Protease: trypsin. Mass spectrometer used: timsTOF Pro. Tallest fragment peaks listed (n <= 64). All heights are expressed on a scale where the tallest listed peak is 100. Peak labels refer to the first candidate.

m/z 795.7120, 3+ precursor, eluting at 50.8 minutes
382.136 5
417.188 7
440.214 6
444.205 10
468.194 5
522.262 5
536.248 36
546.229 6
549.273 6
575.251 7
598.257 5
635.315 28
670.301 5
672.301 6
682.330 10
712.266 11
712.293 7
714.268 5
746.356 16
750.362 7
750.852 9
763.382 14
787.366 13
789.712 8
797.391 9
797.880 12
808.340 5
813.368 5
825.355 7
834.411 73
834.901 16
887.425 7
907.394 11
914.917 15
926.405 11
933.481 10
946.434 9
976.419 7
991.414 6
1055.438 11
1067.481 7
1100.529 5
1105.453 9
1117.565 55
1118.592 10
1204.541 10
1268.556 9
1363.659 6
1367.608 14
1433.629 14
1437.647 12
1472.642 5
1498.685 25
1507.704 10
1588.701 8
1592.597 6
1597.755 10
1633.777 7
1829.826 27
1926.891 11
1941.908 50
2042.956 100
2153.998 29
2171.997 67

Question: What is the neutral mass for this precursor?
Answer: Evaluating 3 × (m/z − 1.00728) gives 2384.114 Da.

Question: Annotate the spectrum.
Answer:
- y18, 2042.956
- y7, 834.411
- y19, 2171.997
- y10, 1117.565
- y17, 1941.908
- y4, 536.248
- y19-H2O, 2153.998
- y5, 635.315
- y13, 1498.685
- y15^2, 834.901
- y16^2, 914.917
- y8, 933.481
- b5, 444.205
- y14, 1597.755
- b12, 1268.556
- prec-H2O^3, 789.712
- b9, 887.425
- y3-H2O, 417.188
- int(HED), 382.136
- y10-NH3, 1100.529

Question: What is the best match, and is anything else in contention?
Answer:
1. GGVETLC(cam)AVHEDPSVAQVTQC(cam)K | near certain

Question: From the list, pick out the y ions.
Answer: y4, y5, y7, y8, y10, y13, y14, y15, y16, y17, y18 and y19.